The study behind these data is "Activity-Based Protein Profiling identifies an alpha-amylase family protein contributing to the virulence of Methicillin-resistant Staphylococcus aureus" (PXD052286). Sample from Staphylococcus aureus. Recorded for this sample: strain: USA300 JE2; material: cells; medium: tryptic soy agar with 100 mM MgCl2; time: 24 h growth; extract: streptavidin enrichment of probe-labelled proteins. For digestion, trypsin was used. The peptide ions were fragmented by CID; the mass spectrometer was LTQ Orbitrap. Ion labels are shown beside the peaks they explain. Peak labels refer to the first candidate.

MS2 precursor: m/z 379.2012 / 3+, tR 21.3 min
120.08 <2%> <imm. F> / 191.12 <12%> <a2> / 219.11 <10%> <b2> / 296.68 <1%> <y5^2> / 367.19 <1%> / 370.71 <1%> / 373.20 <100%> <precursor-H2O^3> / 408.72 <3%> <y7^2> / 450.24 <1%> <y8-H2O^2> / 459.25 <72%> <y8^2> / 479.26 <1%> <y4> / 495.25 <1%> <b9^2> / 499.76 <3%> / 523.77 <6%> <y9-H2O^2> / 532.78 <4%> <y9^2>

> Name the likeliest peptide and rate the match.
AFTSHLFANK, 99%

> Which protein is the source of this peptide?
Large ribosomal subunit protein bL35 (rpmI, P66275), residues 27 to 36.

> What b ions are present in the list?
b2 and b9.

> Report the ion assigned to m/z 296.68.
The peak at m/z 296.68 belongs to y5^2, i.e. the last 5 residues (LFANK), charge 2+.

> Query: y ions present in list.
y4, y5, y7, y8 and y9.